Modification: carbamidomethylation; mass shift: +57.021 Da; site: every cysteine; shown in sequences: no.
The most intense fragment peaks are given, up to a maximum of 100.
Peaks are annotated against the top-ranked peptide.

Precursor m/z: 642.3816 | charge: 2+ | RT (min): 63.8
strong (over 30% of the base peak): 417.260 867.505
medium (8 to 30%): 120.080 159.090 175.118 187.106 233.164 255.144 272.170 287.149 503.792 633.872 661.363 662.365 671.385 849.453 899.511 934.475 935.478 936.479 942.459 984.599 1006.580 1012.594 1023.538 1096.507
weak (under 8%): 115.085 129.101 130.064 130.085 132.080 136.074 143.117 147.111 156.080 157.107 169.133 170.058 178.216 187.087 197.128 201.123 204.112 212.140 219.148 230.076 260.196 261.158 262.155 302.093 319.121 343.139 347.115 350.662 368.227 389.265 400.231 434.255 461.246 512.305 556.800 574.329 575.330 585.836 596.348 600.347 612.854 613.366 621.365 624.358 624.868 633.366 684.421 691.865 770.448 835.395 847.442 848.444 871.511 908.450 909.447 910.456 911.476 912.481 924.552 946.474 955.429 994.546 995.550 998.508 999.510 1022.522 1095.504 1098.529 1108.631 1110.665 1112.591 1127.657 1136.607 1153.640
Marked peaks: 175.118 (y1), 272.170 (y2), 600.347 (y5), 671.385 (y6), 770.448 (y7), 867.505 (y8), 434.255 (y8^2+), 512.305 (y9^2+), 585.836 (y10^2+), 261.158 (b2), 417.260 (b3), 684.421 (b6), 899.511 (b8), 1012.594 (b9), 157.107 (y1-H2O), 255.144 (y2-NH3), 368.227 (y3-NH3), 1006.580 (y9-NH3), 503.792 (y9-NH3^2+), 1153.640 (y10-NH3), 400.231 (b3-NH3), 596.348 (b5-NH3), 995.550 (b9-NH3), 233.164 (a2), 389.265 (a3), 871.511 (a8), 984.599 (a9), 633.366 (precursor-H2O^2+), 633.872 (precursor-NH3^2+), 169.133 (internal-PV-CO), 197.128 (internal-PV), 120.080 (F immonium)
Top hit: LFRPVASQLPR [0.99]
Monoisotopic mass: 1282.7510 Da | Mass error: -1.8 ppm | Share of listed intensity explained: 48% | Cleavages seen: 9 of 10 | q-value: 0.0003 | Organism: Homo sapiens | Specificity: one end was not made by the enzyme

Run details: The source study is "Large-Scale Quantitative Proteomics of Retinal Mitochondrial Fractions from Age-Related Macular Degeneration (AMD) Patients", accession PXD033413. Sample organism: Homo sapiens. The sample was digested using trypsin. Instrument of acquisition: Orbitrap Fusion Lumos.